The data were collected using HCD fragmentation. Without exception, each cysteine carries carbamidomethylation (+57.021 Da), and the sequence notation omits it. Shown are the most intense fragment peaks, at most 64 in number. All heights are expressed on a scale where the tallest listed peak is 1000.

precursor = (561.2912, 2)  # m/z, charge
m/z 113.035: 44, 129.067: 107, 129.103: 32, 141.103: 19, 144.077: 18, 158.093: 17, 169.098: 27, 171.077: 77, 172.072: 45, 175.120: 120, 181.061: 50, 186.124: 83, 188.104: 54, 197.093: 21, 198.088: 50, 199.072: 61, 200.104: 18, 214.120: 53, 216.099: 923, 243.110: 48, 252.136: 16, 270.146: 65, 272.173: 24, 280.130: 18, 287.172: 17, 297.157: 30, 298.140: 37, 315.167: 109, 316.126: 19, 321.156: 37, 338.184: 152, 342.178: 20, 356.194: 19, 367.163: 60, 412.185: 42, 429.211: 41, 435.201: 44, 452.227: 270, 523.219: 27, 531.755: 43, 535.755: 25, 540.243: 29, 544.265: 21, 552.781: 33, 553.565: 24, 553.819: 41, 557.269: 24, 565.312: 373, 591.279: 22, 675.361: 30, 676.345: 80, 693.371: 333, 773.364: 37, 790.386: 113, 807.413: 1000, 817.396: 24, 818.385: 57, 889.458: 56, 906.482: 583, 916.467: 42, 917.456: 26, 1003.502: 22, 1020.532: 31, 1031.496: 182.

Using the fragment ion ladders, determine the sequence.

In neutral form, the 2+ precursor at m/z 561.2912 has a mass of 1120.568 Da.

From a start of water plus a proton (19.018), the y ions read from the C-terminal end:
y1 175.120: +156.102 = R
y2 338.184: +163.064 = Y
y3 452.227: +114.043 = N
y4 565.312: +113.085 = L/I
y5 693.371: +128.059 = Q
y6 807.413: +114.042 = N
y7 906.482: +99.069 = V
y8 1020.532: +114.050 = N
Remaining mass between the last y ion and MH+: 101.04 = T

Reading the b ions from the N-terminus, with a proton (1.007) as the start:
b2 216.099: +215.092 = a gap that may be N + T, or Q + S (this step gives no order)
b3 315.167: +99.068 = V
b4 429.211: +114.044 = N
b5 557.269: +128.058 = Q

The peptide TNVNQLNYR is the match, with a theoretical mass of 1120.563 Da. The mass differences alone cannot distinguish L from I.

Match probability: 99%
Matched peaks:
  158.09 y1-NH3
  175.12 y1
  186.12 int NV-CO
  188.10 a2
  198.09 b2-H2O
  199.07 b2-NH3
  214.12 int NV
  216.10 b2
  243.11 int NQ
  287.17 a3
  297.16 b3-H2O
  298.14 b3-NH3
  315.17 b3
  321.16 y2-NH3
  338.18 y2
  342.18 int VNQ
  356.19 int NQL
  412.19 b4-NH3
  429.21 b4
  435.20 y3-NH3
  452.23 y3
  540.24 b5-NH3
  552.78 prec-NH3++
  557.27 b5
  565.31 y4
  676.35 y5-NH3
  693.37 y5
  790.39 y6-NH3
  807.41 y6
  889.46 y7-NH3
  906.48 y7
  1003.50 y8-NH3
  1020.53 y8